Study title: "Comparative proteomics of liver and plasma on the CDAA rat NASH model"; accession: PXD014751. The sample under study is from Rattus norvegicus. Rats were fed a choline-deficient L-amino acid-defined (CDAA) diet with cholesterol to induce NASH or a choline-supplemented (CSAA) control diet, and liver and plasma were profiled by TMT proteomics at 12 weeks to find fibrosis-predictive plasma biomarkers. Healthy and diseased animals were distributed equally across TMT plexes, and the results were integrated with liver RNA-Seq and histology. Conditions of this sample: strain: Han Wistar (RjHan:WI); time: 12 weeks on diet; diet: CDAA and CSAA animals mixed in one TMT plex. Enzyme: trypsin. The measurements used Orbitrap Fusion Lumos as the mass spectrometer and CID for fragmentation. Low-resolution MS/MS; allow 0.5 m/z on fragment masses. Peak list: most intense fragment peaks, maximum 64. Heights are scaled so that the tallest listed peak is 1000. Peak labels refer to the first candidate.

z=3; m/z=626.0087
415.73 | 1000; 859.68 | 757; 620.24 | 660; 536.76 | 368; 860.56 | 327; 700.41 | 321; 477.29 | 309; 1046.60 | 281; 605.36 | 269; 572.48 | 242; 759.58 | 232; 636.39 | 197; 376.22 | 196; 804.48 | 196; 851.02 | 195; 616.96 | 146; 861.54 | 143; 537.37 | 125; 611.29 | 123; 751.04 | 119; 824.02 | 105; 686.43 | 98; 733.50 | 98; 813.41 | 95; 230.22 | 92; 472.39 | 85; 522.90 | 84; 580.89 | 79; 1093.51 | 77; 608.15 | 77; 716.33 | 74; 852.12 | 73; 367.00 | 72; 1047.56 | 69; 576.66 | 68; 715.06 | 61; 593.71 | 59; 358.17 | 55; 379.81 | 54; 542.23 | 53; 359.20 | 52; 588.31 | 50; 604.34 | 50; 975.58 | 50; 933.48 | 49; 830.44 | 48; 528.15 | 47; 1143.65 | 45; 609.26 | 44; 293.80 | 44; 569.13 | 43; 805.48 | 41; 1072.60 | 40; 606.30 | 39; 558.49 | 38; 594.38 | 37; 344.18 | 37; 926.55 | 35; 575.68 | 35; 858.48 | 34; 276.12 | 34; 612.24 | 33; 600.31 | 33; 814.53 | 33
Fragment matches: b3++ 293.80 | y1 376.22 | b5++ 415.73 | b6++ 472.39 | y2 477.29 | b7++ 536.76 | b8++ or y8-H2O++ 572.48 | y3-NH3 588.31 | y3 605.36 | y3 M+1 606.30 | precursor-H2O+++ 620.24 | b9++ 636.39 | b10++ 700.41 | y4 733.50 | b11++ 751.04 | y11++ 759.58 | y5 804.48 | y5 M+1 805.48 | b5-NH3 813.41 | b5-NH3 M+1 814.53 | b5 830.44 | y6 933.48 | y7 1046.60 | y7 M+1 1047.56 | b7 1072.60
Candidate: (+229.16)-EAREDLEAQQTK(+229.16) [0.99]
Modifications: a TMT 6/10/11-plex tag on the N-terminus and a TMT 6/10/11-plex tag on K12
Monoisotopic mass: 1875.0104 Da
Error: -3.2 ppm
Intensity explained: 58%
Bond coverage: 9 of 11
Observed mass: 1875.004 Da